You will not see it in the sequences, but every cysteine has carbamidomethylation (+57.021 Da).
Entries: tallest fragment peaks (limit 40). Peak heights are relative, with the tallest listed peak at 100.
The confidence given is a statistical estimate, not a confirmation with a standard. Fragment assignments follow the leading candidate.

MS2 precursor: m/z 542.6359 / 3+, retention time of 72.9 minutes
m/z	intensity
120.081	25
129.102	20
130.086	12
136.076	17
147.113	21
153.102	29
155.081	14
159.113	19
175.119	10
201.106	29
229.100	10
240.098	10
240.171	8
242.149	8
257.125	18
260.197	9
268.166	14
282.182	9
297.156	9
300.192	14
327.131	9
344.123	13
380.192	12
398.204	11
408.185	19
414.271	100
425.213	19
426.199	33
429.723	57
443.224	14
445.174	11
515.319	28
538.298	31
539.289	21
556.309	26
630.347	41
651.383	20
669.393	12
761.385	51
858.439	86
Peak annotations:
y1 +K: 147.113
y2 +I: 260.197
y3(2+) +G: 159.113
y4 +P: 414.271
y5 +T: 515.319
y6 +D: 630.347
y7 +M: 761.385
y8 +P: 858.439
y8(2+): 429.723
b2 +QQ: 257.125
b4 +SV: 443.224
b5 +L: 556.309
b6 +L: 669.393
y1-H2O: 129.102
y1-NH3: 130.086
y3-NH3: 300.192
b2-NH3: 240.098
b3-NH3: 327.131
b4-H2O: 425.213
b4-NH3: 426.199
b5-H2O: 538.298
b6-H2O: 651.383
int. PG: 155.081
int. PM-CO: 201.106
int. PM: 229.100
int. PGI: 268.166
int. PMDT: 445.174
Best match: QQSVLLVPMDTPGIK [confident, 99%]
PTMs: none
Formula: C72H124N18O22S
Error: +0.0 ppm
Organism: Homo sapiens
Order not shown by the fragments: S3-V4

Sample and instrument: Source species: Homo sapiens. Recorded for this sample: material: kidney tissue; method: LC-MS/MS, Q Exactive HF. Enzyme: trypsin. Acquired with HCD fragmentation.